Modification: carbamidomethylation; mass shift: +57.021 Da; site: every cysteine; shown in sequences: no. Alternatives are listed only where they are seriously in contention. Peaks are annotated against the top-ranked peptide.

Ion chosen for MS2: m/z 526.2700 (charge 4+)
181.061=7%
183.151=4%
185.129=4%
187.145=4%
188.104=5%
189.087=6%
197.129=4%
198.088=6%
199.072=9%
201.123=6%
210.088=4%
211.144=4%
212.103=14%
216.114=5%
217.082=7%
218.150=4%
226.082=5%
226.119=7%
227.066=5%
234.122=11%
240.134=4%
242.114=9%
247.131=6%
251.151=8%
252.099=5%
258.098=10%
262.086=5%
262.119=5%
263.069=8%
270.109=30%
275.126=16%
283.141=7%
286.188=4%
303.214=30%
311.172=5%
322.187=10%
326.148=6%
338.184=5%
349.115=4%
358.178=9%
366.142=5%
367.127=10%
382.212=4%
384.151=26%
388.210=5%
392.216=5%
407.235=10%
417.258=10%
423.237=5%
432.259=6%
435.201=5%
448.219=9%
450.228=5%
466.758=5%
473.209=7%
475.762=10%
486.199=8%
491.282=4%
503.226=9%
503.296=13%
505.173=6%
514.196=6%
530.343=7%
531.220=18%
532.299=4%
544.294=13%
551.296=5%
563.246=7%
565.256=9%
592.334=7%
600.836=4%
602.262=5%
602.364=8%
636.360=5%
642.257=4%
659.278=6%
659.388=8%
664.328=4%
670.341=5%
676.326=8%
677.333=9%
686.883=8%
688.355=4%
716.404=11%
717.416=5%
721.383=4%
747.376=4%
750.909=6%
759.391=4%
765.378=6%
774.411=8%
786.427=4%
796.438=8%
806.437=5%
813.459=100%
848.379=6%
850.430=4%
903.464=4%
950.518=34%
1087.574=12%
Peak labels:
| m/z | ion |
|---|---|
| 303.214 | y2 +KR |
| 432.259 | y3 +E |
| 503.296 | y4 +A |
| 602.364 | y5 +V |
| 716.404 | y6 +N |
| 813.459 | y7 +P |
| 407.235 | y7++ |
| 950.518 | y8 +H |
| 475.762 | y8++ |
| 1087.574 | y9 +H |
| 544.294 | y9++ |
| 600.836 | y10++ +I |
| 636.360 | y11++ +A |
| 686.883 | y12++ +T |
| 750.909 | y14++ +GA |
| 786.427 | y15++ +A |
| 270.109 | b2 +(+26.02)-DQ |
| 384.151 | b3 +N |
| 531.220 | b4 +F |
| 602.262 | b5 +A |
| 659.278 | b6 +G |
| 286.188 | y2-NH3 |
| 796.438 | y7-NH3 |
| 466.758 | y8-H2O++ |
| 252.099 | b2-H2O |
| 366.142 | b3-H2O |
| 367.127 | b3-NH3 |
| 514.196 | b4-NH3 |
| 642.257 | b6-NH3 |
| 242.114 | a2 |
| 503.226 | a4 |
| 185.129 | AI internal |
| 212.103 | PN internal |
| 234.122 | NF-CO internal |
| 247.131 | HH-CO internal |
| 251.151 | IH internal |
| 262.119 | NF internal |
| 275.126 | HH internal |
| 311.172 | PNV internal |
| 322.187 | AIH internal |
| 382.212 | PNVA internal |
| 388.210 | IHH internal |
| 423.237 | TAIH internal |
Hits:
  (+26.02)-DQNFAGATAIHHPNVAEKR [75%]

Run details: Proteins were cut into peptides with trypsin. The instrument was Q Exactive, and the fragmentation method was HCD.